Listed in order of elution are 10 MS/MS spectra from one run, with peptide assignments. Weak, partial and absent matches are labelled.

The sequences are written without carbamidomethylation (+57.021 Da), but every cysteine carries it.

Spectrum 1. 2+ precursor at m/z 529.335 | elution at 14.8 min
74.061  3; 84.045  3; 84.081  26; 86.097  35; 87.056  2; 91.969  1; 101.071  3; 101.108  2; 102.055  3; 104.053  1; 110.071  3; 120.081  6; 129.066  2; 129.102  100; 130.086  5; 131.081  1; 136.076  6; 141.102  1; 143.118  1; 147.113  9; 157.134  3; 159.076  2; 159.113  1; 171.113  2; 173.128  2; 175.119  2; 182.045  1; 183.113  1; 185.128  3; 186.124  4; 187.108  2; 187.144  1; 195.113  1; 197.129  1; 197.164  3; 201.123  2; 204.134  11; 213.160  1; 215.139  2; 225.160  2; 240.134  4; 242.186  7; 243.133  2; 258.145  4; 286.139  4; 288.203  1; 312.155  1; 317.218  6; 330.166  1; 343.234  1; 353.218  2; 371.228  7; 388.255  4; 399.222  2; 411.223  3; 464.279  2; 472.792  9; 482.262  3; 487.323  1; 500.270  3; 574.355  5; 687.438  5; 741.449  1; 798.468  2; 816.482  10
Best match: IKEISVAIGK
Confidence in the match: 99%
Other contenders: none close
Measured neutral mass: 1056.655 Da
Ion assignments:
84.05  immonium E-H2O
84.08  immonium K-NH3
86.10  immonium L/I
101.11  immonium K
102.06  immonium E
129.10  y1-H2O
130.09  y1-NH3
147.11  y1
186.12  y2-H2O
187.11  y2-NH3
204.13  y2
225.16  b2-NH3
240.13  internal-SVA-H2O
242.19  b2
258.15  internal-SVA
312.16  internal-EIS-H2O
317.22  y3
330.17  internal-EIS
343.23  a3
353.22  b3-H2O
371.23  b3
388.26  y4
464.28  y9-NH3²⁺
472.79  y9²⁺
487.32  y5
574.36  y6
687.44  y7
741.45  b7
798.47  y8-H2O
816.48  y8

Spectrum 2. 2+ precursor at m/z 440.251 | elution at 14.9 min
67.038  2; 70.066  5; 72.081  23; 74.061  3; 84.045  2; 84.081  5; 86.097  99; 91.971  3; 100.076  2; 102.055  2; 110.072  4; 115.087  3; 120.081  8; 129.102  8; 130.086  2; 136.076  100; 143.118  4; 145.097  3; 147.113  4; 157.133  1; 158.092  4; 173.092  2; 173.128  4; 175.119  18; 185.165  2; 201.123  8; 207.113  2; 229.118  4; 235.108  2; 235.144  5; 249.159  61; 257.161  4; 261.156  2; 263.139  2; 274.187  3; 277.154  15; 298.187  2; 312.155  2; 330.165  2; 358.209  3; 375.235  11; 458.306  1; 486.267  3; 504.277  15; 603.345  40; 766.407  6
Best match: LYVETVR
Confidence in the match: 95%
Other contenders: none close
Measured neutral mass: 878.487 Da
Ion assignments:
72.08  immonium V
74.06  immonium T
84.05  immonium E-H2O
86.10  immonium L/I
102.06  immonium E
136.08  immonium Y
158.09  y1-NH3
173.13  internal-TV-CO
175.12  y1
201.12  internal-TV
229.12  internal-VE
235.14  internal-YV-CO
249.16  a2
257.16  y2-NH3
263.14  internal-YV
274.19  y2
277.15  b2
312.16  internal-VET-H2O
330.17  internal-VET
358.21  b3-H2O
375.24  y3
486.27  y4-H2O
504.28  y4
603.35  y5
766.41  y6

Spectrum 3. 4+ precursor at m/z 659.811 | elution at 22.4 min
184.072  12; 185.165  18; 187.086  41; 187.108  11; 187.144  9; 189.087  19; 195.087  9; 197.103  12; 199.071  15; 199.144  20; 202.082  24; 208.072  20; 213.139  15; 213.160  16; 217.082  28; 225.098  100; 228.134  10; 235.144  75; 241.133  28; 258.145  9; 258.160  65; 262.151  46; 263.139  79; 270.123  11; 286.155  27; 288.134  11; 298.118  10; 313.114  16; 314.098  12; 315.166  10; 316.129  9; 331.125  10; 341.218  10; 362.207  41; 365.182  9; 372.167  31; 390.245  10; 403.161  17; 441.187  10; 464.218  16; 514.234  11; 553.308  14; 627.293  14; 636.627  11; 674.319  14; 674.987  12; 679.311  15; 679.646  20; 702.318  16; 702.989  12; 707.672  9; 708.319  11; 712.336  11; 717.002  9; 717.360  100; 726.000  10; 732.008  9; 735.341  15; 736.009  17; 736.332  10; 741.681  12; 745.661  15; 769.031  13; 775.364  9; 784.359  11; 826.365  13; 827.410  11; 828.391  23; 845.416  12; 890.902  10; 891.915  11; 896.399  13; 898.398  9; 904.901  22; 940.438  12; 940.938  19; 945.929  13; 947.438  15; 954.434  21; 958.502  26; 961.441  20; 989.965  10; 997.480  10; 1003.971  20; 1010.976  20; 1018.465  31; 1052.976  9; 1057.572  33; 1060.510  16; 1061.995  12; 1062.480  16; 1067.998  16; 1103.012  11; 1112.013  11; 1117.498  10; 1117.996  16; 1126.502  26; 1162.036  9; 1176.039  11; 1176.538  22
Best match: not identified
Measured neutral mass: 2635.215 Da

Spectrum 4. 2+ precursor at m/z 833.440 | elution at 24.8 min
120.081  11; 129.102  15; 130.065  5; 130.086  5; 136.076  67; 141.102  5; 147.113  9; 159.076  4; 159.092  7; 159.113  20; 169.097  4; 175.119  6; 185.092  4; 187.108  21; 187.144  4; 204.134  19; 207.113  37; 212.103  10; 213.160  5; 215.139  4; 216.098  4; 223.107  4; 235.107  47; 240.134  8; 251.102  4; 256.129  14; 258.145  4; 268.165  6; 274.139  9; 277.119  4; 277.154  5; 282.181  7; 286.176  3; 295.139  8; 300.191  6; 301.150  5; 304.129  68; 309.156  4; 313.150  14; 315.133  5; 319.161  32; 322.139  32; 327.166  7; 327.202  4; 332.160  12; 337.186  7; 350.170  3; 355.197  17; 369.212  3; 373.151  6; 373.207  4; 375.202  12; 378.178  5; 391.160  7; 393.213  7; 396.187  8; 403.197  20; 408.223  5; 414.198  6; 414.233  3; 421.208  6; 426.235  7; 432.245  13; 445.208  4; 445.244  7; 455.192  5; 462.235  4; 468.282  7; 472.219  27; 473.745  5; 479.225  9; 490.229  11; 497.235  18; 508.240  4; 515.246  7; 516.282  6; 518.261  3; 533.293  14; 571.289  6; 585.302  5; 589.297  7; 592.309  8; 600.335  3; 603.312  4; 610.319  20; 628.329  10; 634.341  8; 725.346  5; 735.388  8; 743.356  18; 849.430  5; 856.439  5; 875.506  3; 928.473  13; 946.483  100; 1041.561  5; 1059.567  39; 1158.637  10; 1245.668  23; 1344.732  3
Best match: FSSVSVARSAAGSGGLGR
Confidence in the match: 90%
Other contenders: none close
Measured neutral mass: 1664.865 Da
Ion assignments:
120.08  immonium F
175.12  y1
207.11  a2
216.10  internal-AGS
235.11  b2
240.13  internal-SVA-H2O
256.13  internal-SSV-H2O
258.15  internal-SVA
268.17  internal-VSV-H2O
274.14  internal-SSV
286.18  internal-VSV
304.13  b3-H2O
322.14  b3
373.21  internal-SVSV
393.21  a4
403.20  b4-H2O
421.21  b4
490.23  b5-H2O
508.24  b5
589.30  b6-H2O
1041.56  y12-H2O
1059.57  y12
1158.64  y13
1245.67  y14
1344.73  y15

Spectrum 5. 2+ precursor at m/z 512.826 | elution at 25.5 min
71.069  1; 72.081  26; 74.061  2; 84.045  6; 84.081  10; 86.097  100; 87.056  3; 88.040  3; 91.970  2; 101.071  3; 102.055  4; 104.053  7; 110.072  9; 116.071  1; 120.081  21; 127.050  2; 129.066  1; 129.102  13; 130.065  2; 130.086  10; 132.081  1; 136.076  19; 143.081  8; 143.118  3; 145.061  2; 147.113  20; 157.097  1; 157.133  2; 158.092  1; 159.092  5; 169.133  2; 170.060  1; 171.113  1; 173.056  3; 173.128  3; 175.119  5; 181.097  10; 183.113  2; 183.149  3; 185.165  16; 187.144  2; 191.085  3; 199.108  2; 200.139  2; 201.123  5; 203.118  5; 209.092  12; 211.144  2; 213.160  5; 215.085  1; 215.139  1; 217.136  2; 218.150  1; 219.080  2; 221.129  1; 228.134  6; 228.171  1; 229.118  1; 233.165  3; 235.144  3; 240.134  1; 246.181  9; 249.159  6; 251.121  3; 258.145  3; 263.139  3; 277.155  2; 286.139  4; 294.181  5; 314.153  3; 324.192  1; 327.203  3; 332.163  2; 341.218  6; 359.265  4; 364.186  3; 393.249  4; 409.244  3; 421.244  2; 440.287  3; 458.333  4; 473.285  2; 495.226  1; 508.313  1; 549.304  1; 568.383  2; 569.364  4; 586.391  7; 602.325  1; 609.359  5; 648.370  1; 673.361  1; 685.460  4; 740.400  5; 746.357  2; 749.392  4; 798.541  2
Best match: EPLVQVLVK
Confidence in the match: 99%
Other contenders: none close
Measured neutral mass: 1023.637 Da
Ion assignments:
72.08  immonium V
84.05  immonium E-H2O
84.08  immonium K-NH3
86.10  immonium L/I
101.07  immonium Q
102.06  a1
129.10  y1-H2O
130.09  y1-NH3
147.11  y1
183.15  internal-PL-CO
185.17  internal-LV-CO
199.11  a2
200.14  internal-VQ-CO
209.09  b2-H2O
211.14  internal-PL
213.16  internal-LV
228.13  internal-VQ
228.17  y2-H2O
246.18  y2
327.20  internal-VQV
341.22  internal-LVQ
359.27  y3
421.24  b4-H2O
440.29  internal-LVQV
458.33  y4
549.30  b5-H2O
569.36  y5-NH3
586.39  y5
648.37  b6-H2O
685.46  y6
798.54  y7

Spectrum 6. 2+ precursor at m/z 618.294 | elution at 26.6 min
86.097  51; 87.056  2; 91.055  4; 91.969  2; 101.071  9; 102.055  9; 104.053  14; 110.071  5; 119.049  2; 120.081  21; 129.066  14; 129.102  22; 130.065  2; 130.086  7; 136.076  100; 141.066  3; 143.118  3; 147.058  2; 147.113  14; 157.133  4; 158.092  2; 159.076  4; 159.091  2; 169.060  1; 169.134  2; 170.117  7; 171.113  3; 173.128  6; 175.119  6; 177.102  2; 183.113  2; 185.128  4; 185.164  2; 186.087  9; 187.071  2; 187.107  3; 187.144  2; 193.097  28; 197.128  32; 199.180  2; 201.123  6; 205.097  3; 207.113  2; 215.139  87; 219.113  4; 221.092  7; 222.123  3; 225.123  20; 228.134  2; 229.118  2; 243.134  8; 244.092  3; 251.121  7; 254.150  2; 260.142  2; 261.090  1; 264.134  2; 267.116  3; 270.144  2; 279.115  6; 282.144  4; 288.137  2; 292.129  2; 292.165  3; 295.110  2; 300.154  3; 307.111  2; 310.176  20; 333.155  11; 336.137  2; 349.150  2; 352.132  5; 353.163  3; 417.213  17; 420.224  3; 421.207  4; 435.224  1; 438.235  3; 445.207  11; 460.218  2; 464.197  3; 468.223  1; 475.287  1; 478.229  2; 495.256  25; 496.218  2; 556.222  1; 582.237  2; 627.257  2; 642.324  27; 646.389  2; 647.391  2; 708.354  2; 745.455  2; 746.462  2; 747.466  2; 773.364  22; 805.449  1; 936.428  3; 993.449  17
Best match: EIGYMFGQYK
Confidence in the match: 99%
Other contenders: none close
Measured neutral mass: 1234.573 Da
Ion assignments:
86.10  immonium L/I
101.07  immonium Q
102.06  a1
104.05  immonium M
120.08  immonium F
129.10  y1-H2O
130.09  y1-NH3
136.08  immonium Y
143.12  internal-IG-CO
147.11  y1
158.09  internal-GQ-CO
171.11  internal-IG
177.10  internal-FG-CO
186.09  internal-GQ
193.10  internal-GY-CO
205.10  internal-FG
215.14  a2
221.09  internal-GY
225.12  b2-H2O
243.13  b2
251.12  internal-MF-CO
264.13  internal-QY-CO
267.12  internal-YM-CO
279.12  internal-MF
282.14  b3-H2O
292.13  internal-QY
292.17  y2-H2O
295.11  internal-YM
300.15  b3
310.18  y2
333.16  internal-FGQ
336.14  internal-MFG
349.15  internal-GQY
352.13  internal-GYM
420.22  y3-H2O
421.21  y3-NH3
438.24  y3
445.21  b4-H2O
464.20  internal-MFGQ
478.23  y4-NH3
495.26  y4
496.22  internal-FGQY
642.32  y5
773.36  y6
936.43  y7
993.45  y8

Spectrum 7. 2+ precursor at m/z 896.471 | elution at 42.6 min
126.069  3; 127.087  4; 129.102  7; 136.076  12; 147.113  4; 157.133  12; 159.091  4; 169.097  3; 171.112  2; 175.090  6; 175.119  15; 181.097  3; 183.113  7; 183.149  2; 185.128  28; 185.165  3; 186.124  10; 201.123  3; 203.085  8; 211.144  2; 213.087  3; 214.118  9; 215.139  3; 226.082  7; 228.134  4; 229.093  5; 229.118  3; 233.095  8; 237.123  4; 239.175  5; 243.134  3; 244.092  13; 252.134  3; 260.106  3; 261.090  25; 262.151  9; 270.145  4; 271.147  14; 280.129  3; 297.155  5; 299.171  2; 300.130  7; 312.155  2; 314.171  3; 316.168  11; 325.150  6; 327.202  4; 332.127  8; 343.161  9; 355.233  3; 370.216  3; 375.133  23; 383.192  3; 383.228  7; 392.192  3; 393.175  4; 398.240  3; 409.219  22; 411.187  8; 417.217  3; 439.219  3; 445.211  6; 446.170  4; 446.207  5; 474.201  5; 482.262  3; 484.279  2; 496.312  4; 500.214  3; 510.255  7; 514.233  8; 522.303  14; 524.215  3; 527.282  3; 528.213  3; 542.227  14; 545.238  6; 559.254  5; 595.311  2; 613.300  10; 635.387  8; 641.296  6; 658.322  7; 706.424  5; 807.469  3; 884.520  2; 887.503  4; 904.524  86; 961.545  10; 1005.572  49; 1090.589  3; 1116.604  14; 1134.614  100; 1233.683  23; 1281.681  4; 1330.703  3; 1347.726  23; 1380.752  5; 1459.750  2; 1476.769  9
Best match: LAMENVETPTALIFSR
Confidence in the match: 99%
Other contenders: none close
Measured neutral mass: 1790.927 Da
Ion assignments:
157.13  a2
175.09  internal-AM-CO
175.12  y1
185.13  b2
186.12  internal-NV-CO
201.12  internal-VE-CO
203.09  internal-AM
214.12  internal-NV
226.08  internal-EN-H2O
229.12  internal-VE
233.10  internal-ME-CO
244.09  internal-EN
252.13  internal-PTA-H2O
261.09  internal-ME
262.15  y2
270.15  internal-PTA
316.17  b3
325.15  internal-ENV-H2O
332.13  internal-AME
343.16  internal-ENV
375.13  internal-MEN
383.23  internal-PTAL
392.19  y3-NH3
409.22  y3
417.22  a4
445.21  b4
446.17  internal-AMEN
474.20  internal-MENV
496.31  internal-PTALI
522.30  y4
542.23  b5-NH3
559.25  b5
635.39  y5
641.30  b6-NH3
658.32  b6
706.42  y6
807.47  y7
887.50  y8-NH3
904.52  y8
1005.57  y9
1116.60  y10-H2O
1134.61  y10
1233.68  y11
1330.70  y12-NH3
1347.73  y12
1459.75  y13-NH3
1476.77  y13

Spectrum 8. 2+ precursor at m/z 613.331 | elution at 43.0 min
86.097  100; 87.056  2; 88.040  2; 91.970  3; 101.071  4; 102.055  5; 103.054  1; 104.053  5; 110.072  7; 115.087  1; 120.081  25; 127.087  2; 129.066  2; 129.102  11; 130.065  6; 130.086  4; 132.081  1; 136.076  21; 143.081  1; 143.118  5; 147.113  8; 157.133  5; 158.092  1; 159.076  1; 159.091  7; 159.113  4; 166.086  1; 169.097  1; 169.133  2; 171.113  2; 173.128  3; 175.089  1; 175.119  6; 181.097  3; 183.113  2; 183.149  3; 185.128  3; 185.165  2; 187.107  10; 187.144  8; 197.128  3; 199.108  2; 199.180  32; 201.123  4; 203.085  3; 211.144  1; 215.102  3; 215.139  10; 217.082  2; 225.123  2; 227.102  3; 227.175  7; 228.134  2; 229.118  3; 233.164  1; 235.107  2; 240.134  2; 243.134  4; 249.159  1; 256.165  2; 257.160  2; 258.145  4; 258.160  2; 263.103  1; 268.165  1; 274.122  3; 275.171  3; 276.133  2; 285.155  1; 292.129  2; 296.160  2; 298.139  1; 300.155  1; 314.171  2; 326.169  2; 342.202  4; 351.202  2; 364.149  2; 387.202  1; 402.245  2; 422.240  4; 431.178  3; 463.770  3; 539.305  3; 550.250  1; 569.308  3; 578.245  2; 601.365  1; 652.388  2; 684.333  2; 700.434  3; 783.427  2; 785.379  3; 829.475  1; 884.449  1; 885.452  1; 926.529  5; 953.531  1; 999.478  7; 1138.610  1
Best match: no confident match
Measured neutral mass: 1224.647 Da

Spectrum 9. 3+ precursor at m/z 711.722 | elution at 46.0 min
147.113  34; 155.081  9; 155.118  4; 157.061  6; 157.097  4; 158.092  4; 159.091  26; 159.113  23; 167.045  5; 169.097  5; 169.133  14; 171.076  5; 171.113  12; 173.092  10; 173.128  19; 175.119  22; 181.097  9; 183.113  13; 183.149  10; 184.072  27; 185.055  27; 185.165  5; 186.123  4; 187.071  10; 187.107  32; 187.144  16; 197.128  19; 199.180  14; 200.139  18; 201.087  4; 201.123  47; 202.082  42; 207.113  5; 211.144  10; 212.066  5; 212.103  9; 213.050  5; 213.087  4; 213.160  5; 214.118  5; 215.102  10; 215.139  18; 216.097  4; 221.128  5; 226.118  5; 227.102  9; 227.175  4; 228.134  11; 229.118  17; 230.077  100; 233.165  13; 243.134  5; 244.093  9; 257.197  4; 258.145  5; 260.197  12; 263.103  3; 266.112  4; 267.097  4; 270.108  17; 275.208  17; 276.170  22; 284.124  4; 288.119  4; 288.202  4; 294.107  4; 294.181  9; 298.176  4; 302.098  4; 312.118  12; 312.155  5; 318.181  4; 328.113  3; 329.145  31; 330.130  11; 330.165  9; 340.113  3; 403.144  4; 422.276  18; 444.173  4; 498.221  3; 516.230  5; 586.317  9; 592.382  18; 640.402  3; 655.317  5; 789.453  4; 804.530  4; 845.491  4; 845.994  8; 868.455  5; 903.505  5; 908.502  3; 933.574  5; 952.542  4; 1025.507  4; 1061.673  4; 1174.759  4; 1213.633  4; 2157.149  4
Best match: NDVDLTADDLKELVGIFKK
Confidence in the match: 99%
Other contenders: none close
Measured neutral mass: 2132.144 Da
Ion assignments:
147.11  y1
202.08  a2
212.07  b2-H2O
213.05  b2-NH3
230.08  b2
257.20  y2-H2O
270.11  internal-TAD-H2O
275.21  y2
288.12  internal-TAD
302.10  internal-ADD
312.12  b3-NH3
312.16  internal-DLT-H2O
318.18  internal-GIF
329.15  b3
330.13  internal-DVD
330.17  internal-DLT
403.14  internal-TADD
422.28  y3
444.17  b4
592.38  y5
804.53  y7
845.49  y15²⁺
933.57  y8
952.54  y17²⁺
1061.67  y9
1174.76  y10

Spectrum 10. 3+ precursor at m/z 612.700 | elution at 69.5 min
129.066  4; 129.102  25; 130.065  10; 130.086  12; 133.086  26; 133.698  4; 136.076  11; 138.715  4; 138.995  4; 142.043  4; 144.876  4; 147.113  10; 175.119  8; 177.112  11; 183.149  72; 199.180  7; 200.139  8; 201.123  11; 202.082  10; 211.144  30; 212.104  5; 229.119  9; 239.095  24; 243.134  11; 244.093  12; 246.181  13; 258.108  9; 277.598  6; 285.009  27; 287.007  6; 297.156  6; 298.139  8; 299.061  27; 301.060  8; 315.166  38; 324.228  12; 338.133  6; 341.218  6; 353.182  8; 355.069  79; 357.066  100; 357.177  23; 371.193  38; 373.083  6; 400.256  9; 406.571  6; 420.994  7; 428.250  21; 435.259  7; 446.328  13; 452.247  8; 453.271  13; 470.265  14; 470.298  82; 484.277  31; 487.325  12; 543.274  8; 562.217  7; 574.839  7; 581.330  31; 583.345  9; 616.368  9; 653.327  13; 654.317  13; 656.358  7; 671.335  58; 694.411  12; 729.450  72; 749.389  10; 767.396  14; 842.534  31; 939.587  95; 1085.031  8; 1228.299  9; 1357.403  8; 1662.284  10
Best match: ISNIQDILPLLEQIVK
Confidence in the match: 99%
Other contenders: none close
Measured neutral mass: 1835.078 Da
Ion assignments:
129.10  y1-H2O
130.09  y1-NH3
147.11  y1
201.12  b2
246.18  y2
297.16  b3-H2O
298.14  b3-NH3
315.17  b3
324.23  internal-ILP
341.22  internal-QIV
353.18  internal-LEQ-H2O
357.18  internal-IQD
371.19  internal-LEQ
400.26  a4
428.25  b4
453.27  internal-PLLE
470.30  y8²⁺
484.28  internal-LLEQ
487.33  y4
581.33  internal-PLLEQ
616.37  y5
653.33  b6-H2O
671.34  b6
694.41  internal-PLLEQI
729.45  y6
767.40  b7-NH3
842.53  y7
939.59  y8

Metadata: Digestion: trypsin. Instrument and fragmentation method: Q Exactive, HCD.